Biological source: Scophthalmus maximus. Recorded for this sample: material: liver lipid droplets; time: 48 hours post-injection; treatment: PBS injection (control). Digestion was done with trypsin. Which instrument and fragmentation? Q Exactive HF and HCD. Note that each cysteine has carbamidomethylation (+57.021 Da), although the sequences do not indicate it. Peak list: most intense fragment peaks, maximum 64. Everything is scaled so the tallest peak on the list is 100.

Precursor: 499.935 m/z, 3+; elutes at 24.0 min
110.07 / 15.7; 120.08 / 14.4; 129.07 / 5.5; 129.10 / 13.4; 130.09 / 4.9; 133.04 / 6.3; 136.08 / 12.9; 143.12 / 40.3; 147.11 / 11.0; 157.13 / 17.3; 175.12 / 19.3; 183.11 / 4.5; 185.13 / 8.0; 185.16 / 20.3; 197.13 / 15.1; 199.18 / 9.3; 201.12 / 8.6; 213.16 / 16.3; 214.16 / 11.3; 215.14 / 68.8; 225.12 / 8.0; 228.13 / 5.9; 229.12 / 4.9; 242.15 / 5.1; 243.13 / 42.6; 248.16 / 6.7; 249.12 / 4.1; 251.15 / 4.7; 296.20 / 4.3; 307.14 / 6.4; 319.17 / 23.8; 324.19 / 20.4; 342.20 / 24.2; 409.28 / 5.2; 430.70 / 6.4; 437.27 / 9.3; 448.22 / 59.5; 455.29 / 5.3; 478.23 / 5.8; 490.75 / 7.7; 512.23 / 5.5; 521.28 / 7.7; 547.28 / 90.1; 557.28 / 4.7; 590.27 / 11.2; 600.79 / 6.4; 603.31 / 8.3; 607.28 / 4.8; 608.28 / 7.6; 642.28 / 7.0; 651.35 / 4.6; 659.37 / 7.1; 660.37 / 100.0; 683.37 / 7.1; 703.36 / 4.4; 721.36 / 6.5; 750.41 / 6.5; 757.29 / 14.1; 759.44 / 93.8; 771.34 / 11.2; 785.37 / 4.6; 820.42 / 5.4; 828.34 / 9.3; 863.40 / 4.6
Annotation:
y1 +K	147.11
y2 +T	248.16
y7	785.37
y11^2	600.79
b2 +AL	185.13
y1-18	129.10
y1-17	130.09
y8-18^2	448.22
a2	157.13
immonium H	110.07
Candidate: ALISSLQEVHGDTK
Posterior probability: 0.90
Formula: C64H108N18O23; Theoretical neutral mass: 1496.7835 Da; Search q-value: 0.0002; Observed mass: 1496.783 Da; Order taken from the database: A1-L2, S4-Q7, E8-D12